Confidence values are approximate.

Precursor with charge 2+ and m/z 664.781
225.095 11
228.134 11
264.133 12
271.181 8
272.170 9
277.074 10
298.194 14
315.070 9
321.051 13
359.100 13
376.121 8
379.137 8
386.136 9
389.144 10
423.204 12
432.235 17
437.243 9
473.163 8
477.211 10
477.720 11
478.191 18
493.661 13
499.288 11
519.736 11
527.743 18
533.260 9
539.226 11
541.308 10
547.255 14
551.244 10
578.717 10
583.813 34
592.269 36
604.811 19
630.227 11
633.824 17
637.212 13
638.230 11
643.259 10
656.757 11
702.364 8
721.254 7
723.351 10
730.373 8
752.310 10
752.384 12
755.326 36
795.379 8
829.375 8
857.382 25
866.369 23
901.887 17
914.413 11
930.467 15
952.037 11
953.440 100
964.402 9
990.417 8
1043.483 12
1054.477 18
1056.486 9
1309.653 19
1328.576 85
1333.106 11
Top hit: C[Carbamidomethyl]NTPTYC[Carbamidomethyl]DLGK
P(correct): 90%
PTMs: carbamidomethylation on C1 and carbamidomethylation on C7; Formula: C54H85N15O20S2; Theoretical neutral mass: 1327.5537 Da; Intensity explained: 27%; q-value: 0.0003; Protein: Non-selective voltage-gated ion channel VDAC3 (Vdac3, Q60931); Position in protein: 2-12; Species: Mus musculus; Neutral mass: 1327.547 Da
Peak labels: 359.100 (b(3)-NH3), 376.121 (b(3)), 389.144 (int. C[Carbamidomethyl]DL), 432.235 (y(4)), 477.211 (y(8)++), 527.743 (y(9)++), 592.269 (y(5)), 755.326 (y(6)), 953.440 (y(8)), 1054.477 (y(9))

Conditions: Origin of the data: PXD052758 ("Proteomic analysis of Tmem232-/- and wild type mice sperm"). Sample source (organism): Mus musculus. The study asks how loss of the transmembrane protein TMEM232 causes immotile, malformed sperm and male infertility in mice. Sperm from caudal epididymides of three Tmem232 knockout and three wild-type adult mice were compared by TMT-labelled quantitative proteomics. Experimental condition: material: sperm from caudal epididymis; time: 8 weeks old; multiplexed genotypes: Tmem232 knockout and wild type. Proteins were cut into peptides with trypsin. Measured on timsTOF Pro. The software merged each recognised isotope cluster into one peak at charge 1.